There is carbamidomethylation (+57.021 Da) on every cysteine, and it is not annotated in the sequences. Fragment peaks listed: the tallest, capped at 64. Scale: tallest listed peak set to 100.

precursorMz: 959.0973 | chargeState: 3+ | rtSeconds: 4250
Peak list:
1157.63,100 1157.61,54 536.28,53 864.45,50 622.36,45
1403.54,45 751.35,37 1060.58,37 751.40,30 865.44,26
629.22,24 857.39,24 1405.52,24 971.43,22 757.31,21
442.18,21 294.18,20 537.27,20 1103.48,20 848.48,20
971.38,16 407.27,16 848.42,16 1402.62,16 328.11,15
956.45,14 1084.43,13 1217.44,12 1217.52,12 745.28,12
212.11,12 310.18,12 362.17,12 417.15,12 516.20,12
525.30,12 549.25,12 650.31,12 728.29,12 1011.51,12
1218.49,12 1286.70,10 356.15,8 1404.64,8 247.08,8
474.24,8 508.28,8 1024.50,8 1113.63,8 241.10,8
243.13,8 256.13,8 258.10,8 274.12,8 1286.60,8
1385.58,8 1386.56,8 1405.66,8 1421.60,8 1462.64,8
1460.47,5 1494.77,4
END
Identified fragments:
310.18  y2 +YK
536.28  y4 +PE
650.31  y5 +N
751.35  y6 +T
864.45  y7 +I
1060.58  y9 +PV
1157.63  y10 +P
757.31  b6
971.43  b8 +VD
1403.54  b12
1084.43  b9-H2O
294.18  int. PPV
328.11  int. PDD
622.36  int. PPVITN
728.29  int. PDDWDV
Proposed sequence: KPDDWDVDMDGEWEPPVITNPEYK - 90%
PTMs: none; Matched intensity: 44%; Bonds covered: 10 of 23; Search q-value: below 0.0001

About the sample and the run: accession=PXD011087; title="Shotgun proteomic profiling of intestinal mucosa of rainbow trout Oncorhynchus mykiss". Sample: Oncorhynchus mykiss. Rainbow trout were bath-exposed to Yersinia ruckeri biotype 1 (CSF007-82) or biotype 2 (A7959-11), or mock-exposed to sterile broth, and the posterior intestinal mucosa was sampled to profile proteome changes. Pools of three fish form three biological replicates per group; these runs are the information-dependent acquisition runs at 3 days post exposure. Recorded for this sample: material: posterior intestinal mucosa; treatment: Yersinia ruckeri biotype 2 (A7959-11) bath exposure; time: 3 days post exposure; extract: FASP tryptic digest. The peptides result from digestion with trypsin. Analysis was carried out on TripleTOF 5600.